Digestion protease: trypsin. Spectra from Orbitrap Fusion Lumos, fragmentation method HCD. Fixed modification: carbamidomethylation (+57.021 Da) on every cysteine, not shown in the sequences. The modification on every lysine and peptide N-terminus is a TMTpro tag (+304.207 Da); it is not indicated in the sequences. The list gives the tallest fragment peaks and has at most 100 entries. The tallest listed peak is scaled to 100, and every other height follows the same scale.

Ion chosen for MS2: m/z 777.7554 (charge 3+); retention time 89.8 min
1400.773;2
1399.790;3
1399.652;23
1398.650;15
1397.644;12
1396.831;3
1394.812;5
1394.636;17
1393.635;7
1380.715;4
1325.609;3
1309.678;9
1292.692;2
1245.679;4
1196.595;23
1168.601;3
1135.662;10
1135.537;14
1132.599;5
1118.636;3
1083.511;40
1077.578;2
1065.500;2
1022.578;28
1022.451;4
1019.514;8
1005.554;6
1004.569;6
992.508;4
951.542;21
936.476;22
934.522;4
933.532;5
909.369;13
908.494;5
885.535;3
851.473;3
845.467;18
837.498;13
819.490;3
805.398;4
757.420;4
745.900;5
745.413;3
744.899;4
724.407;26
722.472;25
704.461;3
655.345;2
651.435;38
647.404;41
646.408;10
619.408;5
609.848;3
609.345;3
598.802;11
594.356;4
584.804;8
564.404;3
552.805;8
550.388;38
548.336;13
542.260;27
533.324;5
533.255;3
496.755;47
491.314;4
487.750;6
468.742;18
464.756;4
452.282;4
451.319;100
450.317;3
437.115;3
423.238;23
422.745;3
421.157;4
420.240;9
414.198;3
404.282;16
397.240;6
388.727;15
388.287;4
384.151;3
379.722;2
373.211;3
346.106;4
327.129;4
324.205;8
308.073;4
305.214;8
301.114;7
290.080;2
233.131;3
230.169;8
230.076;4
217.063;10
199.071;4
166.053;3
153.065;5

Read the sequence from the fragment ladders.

Neutral mass 2330.244 Da (precursor m/z 777.7554, 3+).

Take water plus a proton (19.018) as the start and read the y series from the C-terminus:
y1 451.319: +432.301 = K(+304.21)
y2 550.388: +99.069 = V
y3 651.435: +101.047 = T
y4 722.472: +71.037 = A
y5 837.498: +115.026 = D
y6 951.542: +114.044 = N
y7 1022.578: +71.036 = A
y8 1135.662: +113.084 = L/I
MH+ - last y ion: 1195.59 = unidentified residues

Reading the b ions from the N-terminus, with a proton (1.007) as the start:
b1 404.282: +403.275 = V with the terminal +304.21
b2 491.314: +87.032 = S
b3 548.336: +57.022 = G
b4 647.404: +99.068 = V
b6 936.476: +289.072 = a gap that fits C(+57.02) + E (order open)
b7 1083.511: +147.035 = M(+15.99)
b8 1196.595: +113.084 = L/I
b9 1309.678: +113.083 = L/I
b10 1380.715: +71.037 = A

What the steps support is VSGV(289.072 Da)M[Oxidation]LLANDATVK; they leave the rest open. L = Leu or Ile.

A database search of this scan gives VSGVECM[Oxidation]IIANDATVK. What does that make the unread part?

EC[Carbamidomethyl] weighs 289.073, for the gap of 289.072.
Its calculated mass is 2330.247 Da, and the precursor gives 2330.244.

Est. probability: 99%
What each peak is:
451.319,y1
550.388,y2
651.435,y3
722.472,y4
837.498,y5
951.542,y6
1022.578,y7
1135.662,y8
404.282,b1
491.314,b2
548.336,b3
647.404,b4
936.476,b6
1083.511,b7
1196.595,b8
1309.678,b9
1380.715,b10
704.461,y4-H2O
819.490,y5-H2O
933.532,y6-H2O
934.522,y6-NH3
1004.569,y7-H2O
1005.554,y7-NH3
1118.636,y8-NH3
1019.514,b7-CH4SO
1065.500,b7-H2O
1132.599,b8-CH4SO
1245.679,b9-CH4SO
619.408,a4
1168.601,a8
230.076,internal-ND
290.080,internal-EC
301.114,internal-AND
308.073,internal-CM[Oxidation]
414.198,internal-IAND
421.157,internal-CM[Oxidation]I
437.115,internal-ECM[Oxidation]
305.214,cleaved tag